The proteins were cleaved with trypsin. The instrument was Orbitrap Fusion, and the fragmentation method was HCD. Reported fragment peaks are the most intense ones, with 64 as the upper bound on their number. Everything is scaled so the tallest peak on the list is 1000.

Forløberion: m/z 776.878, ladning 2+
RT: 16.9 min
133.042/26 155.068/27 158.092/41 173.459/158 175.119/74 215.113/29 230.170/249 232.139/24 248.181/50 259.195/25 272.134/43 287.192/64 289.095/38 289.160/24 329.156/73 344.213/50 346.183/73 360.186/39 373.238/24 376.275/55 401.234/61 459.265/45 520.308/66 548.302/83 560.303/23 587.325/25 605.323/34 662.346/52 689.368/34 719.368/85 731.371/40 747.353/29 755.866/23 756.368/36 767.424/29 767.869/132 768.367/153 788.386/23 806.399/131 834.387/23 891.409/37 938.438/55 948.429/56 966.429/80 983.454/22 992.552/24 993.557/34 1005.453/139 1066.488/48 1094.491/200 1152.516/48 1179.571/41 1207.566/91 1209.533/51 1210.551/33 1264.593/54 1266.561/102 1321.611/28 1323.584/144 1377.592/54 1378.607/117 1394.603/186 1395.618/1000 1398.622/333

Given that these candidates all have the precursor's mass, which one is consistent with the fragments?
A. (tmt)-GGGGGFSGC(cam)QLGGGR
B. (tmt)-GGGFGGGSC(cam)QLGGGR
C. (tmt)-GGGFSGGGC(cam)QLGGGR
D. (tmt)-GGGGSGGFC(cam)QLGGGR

Best fit: B
Matched b and y ions per candidate: 21 for A, 27 for B, 21 for C and 19 for D.

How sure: firm
Fragment assignments: 133.042 is immonium C(cam); 158.092 is y1-NH3; 175.119 is y1; 215.113 is y2-NH3; 230.170 is intact tag; 232.139 is y2; 259.195 is a1; 272.134 is y3-NH3; 287.192 is b1; 289.095 is internal-C(cam)Q; 289.160 is y3; 329.156 is y4-NH3; 344.213 is b2; 346.183 is y4; 373.238 is a3; 401.234 is b3; 459.265 is y5; 520.308 is a4; 548.302 is b4; 587.325 is y6; 605.323 is b5; 662.346 is b6; 719.368 is b7; 747.353 is y7; 767.869 is prec-H2O^2+; 768.367 is prec-NH3^2+; 788.386 is b8-H2O; 806.399 is b8; 834.387 is y8; 891.409 is y9; 938.438 is a9; 948.429 is y10; 966.429 is b9; 1005.453 is y11; 1066.488 is a10; 1094.491 is b10; 1152.516 is y12; 1179.571 is a11; 1207.566 is b11; 1209.533 is y13; 1264.593 is b12; 1266.561 is y14; 1321.611 is b13